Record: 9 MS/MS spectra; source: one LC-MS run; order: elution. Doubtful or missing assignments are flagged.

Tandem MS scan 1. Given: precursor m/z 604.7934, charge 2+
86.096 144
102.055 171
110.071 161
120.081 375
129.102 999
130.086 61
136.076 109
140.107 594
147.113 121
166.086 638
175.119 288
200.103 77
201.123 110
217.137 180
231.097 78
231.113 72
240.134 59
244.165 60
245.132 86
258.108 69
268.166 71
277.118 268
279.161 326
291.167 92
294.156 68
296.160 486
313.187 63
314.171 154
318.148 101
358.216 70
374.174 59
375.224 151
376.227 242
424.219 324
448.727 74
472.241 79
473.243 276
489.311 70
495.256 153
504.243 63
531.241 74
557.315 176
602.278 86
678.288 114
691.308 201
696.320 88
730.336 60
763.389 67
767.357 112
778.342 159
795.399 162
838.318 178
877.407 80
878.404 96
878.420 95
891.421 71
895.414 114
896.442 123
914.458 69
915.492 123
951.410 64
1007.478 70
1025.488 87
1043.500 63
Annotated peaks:
| m/z | ion |
|---|---|
| 166.086 | y1 |
| 296.160 | b2-H2O |
| 120.081 | imm(F) |
| 424.219 | b3-H2O |
| 277.118 | y2-H2O |
| 102.055 | a1 |
| 795.399 | b7-H2O |
| 314.171 | b2 |
| 495.256 | b4-H2O |
| 896.442 | b8-H2O |
| 895.414 | y8 |
| 767.357 | y7 |
| 696.320 | y6 |
| 1025.488 | b9-H2O |
| 877.407 | y8-H2O |
| 448.727 | b8-H2O++ |
| 914.458 | b8 |
| 1043.500 | b9 |
Proposed sequence: EK(+56.03)QAKGDTEF (fairly high)
Mods: propionylation on K2 | Precursor mass error: +0.1 ppm | From protein: Calcyclin-binding protein (CACYBP, Q9HB71) | Observed mass: 1207.572 Da | Order not fixed by the main ion series: E1-K2, K5-T8

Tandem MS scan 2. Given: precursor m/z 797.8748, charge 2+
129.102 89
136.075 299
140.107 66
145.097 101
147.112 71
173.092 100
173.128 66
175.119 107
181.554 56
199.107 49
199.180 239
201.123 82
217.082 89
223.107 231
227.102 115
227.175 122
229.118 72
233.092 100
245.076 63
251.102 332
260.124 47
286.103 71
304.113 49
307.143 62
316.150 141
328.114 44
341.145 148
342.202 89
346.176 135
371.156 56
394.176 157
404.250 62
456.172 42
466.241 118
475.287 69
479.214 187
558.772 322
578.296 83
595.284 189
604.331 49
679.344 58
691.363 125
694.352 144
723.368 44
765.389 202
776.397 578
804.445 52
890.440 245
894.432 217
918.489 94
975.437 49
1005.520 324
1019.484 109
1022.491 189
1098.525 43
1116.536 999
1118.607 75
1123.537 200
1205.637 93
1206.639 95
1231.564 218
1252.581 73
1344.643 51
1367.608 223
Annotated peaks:
| m/z | ion |
|---|---|
| 1116.536 | y9 |
| 776.397 | y6 |
| 251.102 | b2 |
| 558.772 | y9++ |
| 136.075 | imm(Y) |
| 890.440 | y7 |
| 223.107 | a2 |
| 1231.564 | y10 |
| 479.214 | b4 |
| 394.176 | y3 |
| 341.145 | internal PEN |
| 316.150 | internal SLD |
| 346.176 | b3-H2O |
| 227.102 | internal PE |
| 1019.484 | y8 |
| 233.092 | b2-H2O |
| 129.102 | y1-H2O |
| 578.296 | y4 |
| 201.123 | internal SL |
| 229.118 | internal LD |
| 147.112 | y1 |
| 173.128 | internal SL-CO |
| 307.143 | y2 |
| 679.344 | y5 |
| 1344.643 | y11 |
| 199.107 | internal PT |
| 723.368 | internal PENPTK(+56.03) |
| 1098.525 | y9-H2O |
| 456.172 | internal DPEN |
Proposed sequence: YSLDPENPTK(+56.03)SC(+57.02)K (fairly high)
Mods: propionylation on K10 and carbamidomethylation on C12 | Precursor mass error: +0.4 ppm | From protein: Large ribosomal subunit protein uL22 (RPL17, P18621) | Observed mass: 1593.735 Da | Order not fixed by the main ion series: Y1-S2

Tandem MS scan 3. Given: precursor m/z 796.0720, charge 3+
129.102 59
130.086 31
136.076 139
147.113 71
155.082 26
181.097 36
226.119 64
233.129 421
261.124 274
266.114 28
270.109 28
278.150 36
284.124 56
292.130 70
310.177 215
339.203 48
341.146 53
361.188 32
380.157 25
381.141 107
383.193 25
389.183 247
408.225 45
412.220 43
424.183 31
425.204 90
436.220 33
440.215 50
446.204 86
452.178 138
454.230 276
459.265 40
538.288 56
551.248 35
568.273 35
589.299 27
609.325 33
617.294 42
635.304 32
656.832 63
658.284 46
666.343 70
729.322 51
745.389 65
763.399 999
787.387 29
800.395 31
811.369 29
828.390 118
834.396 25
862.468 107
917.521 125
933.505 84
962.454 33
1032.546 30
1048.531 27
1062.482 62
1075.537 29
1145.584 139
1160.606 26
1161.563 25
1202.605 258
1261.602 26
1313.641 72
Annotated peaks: no ion series assigned
Proposed sequence: no peptide assigned
Observed mass: 2385.194 Da

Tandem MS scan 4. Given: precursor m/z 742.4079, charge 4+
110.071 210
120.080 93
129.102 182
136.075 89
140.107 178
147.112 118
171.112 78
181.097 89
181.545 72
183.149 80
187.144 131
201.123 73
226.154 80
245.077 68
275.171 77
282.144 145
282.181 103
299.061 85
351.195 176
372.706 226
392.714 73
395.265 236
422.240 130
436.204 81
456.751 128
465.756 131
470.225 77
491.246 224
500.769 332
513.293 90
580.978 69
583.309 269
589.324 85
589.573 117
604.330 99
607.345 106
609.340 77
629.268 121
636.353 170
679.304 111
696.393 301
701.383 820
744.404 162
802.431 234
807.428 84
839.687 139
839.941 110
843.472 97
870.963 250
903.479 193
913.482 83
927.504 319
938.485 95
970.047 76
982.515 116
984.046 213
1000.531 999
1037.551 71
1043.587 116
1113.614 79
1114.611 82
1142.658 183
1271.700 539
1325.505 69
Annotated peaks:
| m/z | ion |
|---|---|
| 1000.531 | y9 |
| 701.383 | y6 |
| 1271.700 | b11 |
| 500.769 | y9++ |
| 927.504 | b16++ |
| 696.393 | internal PKDEIL |
| 583.309 | internal PKDEI |
| 870.963 | b15++ |
| 395.265 | b3 |
| 802.431 | y7 |
| 372.706 | b6++ |
| 491.246 | y4 |
| 984.046 | b17++ |
| 110.071 | imm(H) |
| 903.479 | y8 |
| 1142.658 | b10 |
| 129.102 | y1-H2O |
| 351.195 | y6++ |
| 636.353 | b11++ |
| 744.404 | b6 |
| 465.756 | b8++ |
| 422.240 | b7++ |
| 456.751 | b8-H2O++ |
| 147.112 | y1 |
| 1043.587 | b9 |
| 982.515 | y9-H2O |
| 839.941 | y15-NH3++ |
| 607.345 | b5 |
| 282.181 | b2 |
| 604.330 | y5 |
| 843.472 | b7 |
| 513.293 | b9-H2O++ |
| 913.482 | b8-NH3 |
| 1114.611 | y10 iso1 |
| 226.154 | internal PK |
| 1113.614 | y10 |
| 470.225 | internal EPKD |
| 275.171 | y2 |
| 392.714 | y7-H2O++ |
| 201.123 | internal SI |
| 580.978 | b15+++ |
| 245.077 | internal DE |
Proposed sequence: (+56.03)-KPLPDHVSIVEPKDEILPTTPISEQK (medium) or K(+56.03)PLPDHVSIVEPKDEILPTTPISEQK (very low)
Observed mass: 2965.602 Da

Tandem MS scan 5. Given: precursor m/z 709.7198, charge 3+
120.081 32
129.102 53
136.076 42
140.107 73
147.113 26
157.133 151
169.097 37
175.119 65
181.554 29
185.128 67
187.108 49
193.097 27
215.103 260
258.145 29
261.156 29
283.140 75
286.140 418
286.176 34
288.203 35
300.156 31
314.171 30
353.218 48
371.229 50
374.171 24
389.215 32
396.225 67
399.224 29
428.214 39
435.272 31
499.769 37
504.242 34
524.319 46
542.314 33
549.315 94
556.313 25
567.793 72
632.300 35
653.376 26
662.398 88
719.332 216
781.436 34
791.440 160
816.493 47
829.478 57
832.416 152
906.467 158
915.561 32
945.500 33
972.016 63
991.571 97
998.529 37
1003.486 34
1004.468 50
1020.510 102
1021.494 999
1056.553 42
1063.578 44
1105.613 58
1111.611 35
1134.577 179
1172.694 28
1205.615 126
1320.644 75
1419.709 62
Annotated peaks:
| m/z | ion |
|---|---|
| 719.332 | y7 |
| 832.416 | y8 |
| 157.133 | a2 |
| 185.128 | b2 |
| 972.016 | y18++ |
| 1419.709 | y13 |
| 129.102 | y1-H2O |
| 187.108 | y2-NH3 |
| 632.300 | y6 |
| 504.242 | y5 |
| 945.500 | y9 |
| 389.215 | y4 |
| 120.081 | imm(F) |
| 261.156 | y3 |
| 147.113 | y1 |
Proposed sequence: ALPGQLKPFETLLSQN(+0.98)QGGK (high)
Mods: deamidation on N16 | Precursor mass error: +0.2 ppm | From protein: Glutathione S-transferase P (GSTP1, P09211) | Observed mass: 2126.138 Da | Order not fixed by the main ion series: A1-L2, P3-K7, P8-T11

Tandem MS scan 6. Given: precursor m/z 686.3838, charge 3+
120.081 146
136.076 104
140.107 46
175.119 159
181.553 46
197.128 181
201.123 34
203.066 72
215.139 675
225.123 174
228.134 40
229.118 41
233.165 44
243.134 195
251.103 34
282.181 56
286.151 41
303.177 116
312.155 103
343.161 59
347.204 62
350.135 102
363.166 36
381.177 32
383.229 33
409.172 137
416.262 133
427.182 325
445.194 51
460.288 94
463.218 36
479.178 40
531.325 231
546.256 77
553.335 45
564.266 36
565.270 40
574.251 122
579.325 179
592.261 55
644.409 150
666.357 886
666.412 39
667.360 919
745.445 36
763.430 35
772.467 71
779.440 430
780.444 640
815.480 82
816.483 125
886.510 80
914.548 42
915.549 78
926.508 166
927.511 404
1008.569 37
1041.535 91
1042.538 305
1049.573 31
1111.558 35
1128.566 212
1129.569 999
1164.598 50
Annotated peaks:
| m/z | ion |
|---|---|
| 531.325 | y5 |
| 175.119 | y1 |
| 644.409 | y6 |
| 136.076 | imm(Y) |
| 460.288 | y4 |
| 886.510 | y8 |
| 772.467 | y7 |
| 347.204 | y3 |
| 1164.598 | y10 |
| 228.134 | b2 |
| 1008.569 | b9 |
| 763.430 | b7-NH3 |
| 1049.573 | y9 |
Proposed sequence: LNPK(+56.03)TGLIDYNQLALTAR (very low)
Observed mass: 2056.130 Da

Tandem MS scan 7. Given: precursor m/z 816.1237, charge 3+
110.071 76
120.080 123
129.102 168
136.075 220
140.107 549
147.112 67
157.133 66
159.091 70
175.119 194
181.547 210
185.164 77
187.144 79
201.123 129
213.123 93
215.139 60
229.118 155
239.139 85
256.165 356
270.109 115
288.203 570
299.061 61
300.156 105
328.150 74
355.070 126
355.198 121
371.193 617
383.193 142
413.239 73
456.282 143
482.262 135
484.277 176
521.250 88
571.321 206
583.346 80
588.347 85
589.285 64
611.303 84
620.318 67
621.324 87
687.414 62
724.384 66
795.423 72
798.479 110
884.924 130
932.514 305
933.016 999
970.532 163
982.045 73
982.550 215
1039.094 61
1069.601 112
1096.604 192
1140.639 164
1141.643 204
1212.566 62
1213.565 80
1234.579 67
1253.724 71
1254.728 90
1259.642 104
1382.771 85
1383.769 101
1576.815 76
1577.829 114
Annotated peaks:
| m/z | ion |
|---|---|
| 371.193 | b3 |
| 288.203 | y2 |
| 256.165 | b2 |
| 932.514 | y18++ |
| 571.321 | y5 |
| 1141.643 | y11 iso1 |
| 175.119 | y1 |
| 484.277 | b4 |
| 1140.639 | y11 |
| 970.532 | y9 |
| 456.282 | a4 |
| 383.193 | internal PGDI |
| 482.262 | internal PGDIV |
| 270.109 | internal PGD |
| 1069.601 | y10 |
| 798.479 | y7 |
| 300.156 | internal ADI |
| 1383.769 | y13 iso1 |
| 1254.728 | y12 iso1 |
| 1382.771 | y13 |
| 239.139 | b2-NH3 |
| 611.303 | internal PGDIVE |
| 583.346 | b5 |
| 413.239 | internal K(+56.03)DI |
| 982.045 | y19++ |
| 1253.724 | y12 |
Proposed sequence: AK(+56.03)DIVPGDIVEIAVGDKVPADIR (fairly high)
Mods: propionylation on K2 | Precursor mass error: +0.6 ppm | From protein: Sarcoplasmic/endoplasmic reticulum calcium ATPase 2 (ATP2A2, P16615) | Observed mass: 2445.349 Da | Order not fixed by the main ion series: A1-K2, P6-V10, G15-D16, K17-V18, P19-D21

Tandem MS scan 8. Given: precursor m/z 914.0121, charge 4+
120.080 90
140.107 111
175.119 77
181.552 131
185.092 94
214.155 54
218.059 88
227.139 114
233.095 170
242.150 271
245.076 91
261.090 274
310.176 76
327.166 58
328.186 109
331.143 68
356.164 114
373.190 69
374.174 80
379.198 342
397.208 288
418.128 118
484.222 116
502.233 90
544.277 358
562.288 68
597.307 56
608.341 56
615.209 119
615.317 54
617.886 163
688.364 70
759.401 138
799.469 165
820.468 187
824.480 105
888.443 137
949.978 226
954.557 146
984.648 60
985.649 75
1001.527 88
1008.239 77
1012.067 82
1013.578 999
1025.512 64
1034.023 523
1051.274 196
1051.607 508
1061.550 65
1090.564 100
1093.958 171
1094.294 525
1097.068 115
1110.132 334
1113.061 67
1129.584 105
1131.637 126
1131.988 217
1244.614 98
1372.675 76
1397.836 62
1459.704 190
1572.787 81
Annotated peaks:
| m/z | ion |
|---|---|
| 1013.578 | y26+++ |
| 1094.294 | y28+++ iso1 |
| 1051.607 | y27+++ iso1 |
| 1110.132 | y18++ |
| 261.090 | b2 |
| 1051.274 | y27+++ |
| 1093.958 | y28+++ |
| 233.095 | a2 |
| 617.886 | y9++ |
| 954.557 | y15++ |
| 484.222 | b4-H2O |
| 356.164 | b3-H2O |
| 824.480 | y13++ |
| 502.233 | b4 |
| 120.080 | imm(F) |
| 1012.067 | y16++ |
| 374.174 | b3 |
| 175.119 | y1 |
| 373.190 | internal MIQ |
| 597.307 | b5-H2O |
| 615.317 | b5 |
Proposed sequence: EMIQLPGARPILDPVDFLGLQDK(+56.03)IK(+56.03)EVPRPR (very low)
Observed mass: 3652.019 Da

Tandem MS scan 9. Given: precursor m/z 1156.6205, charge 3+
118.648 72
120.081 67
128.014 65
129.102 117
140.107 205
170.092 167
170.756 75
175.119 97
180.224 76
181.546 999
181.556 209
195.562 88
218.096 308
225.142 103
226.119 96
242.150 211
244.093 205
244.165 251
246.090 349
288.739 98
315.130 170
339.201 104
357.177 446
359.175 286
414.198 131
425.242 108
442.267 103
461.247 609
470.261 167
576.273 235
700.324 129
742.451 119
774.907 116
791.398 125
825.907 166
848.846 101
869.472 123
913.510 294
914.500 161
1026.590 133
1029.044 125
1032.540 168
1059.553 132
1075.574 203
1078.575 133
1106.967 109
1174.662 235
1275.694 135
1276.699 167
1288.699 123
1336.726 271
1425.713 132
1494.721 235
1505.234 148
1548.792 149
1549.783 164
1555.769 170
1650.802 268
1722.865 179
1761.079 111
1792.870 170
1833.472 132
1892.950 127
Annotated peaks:
| m/z | ion |
|---|---|
| 357.177 | b3 |
| 913.510 | y9 |
| 1336.726 | y12 |
| 244.165 | y2 |
| 242.150 | b2 |
| 470.261 | b4 |
| 1078.575 | b10 |
| 1026.590 | y10 |
| 742.451 | y7 |
| 129.102 | y1-H2O |
| 442.267 | a4 |
| 120.081 | imm(F) |
Proposed sequence: IQDLPPVDLSLVNK(+56.03)DENAIYFLGNSLGLQPK via the M+1 peak (low)
Observed mass: 3466.840 Da (M+1 peak)

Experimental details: The study's record names Escherichia coli and Homo sapiens. Sample details: strain: A549; material: cells; treatment: no fixation; dose: 1 mM labeling reagent; time: 30 min labeling; medium: Ham's F-12K with 10% FBS. Proteolysis: trypsin. Instrument used: Orbitrap Eclipse. Fragmentation used: HCD.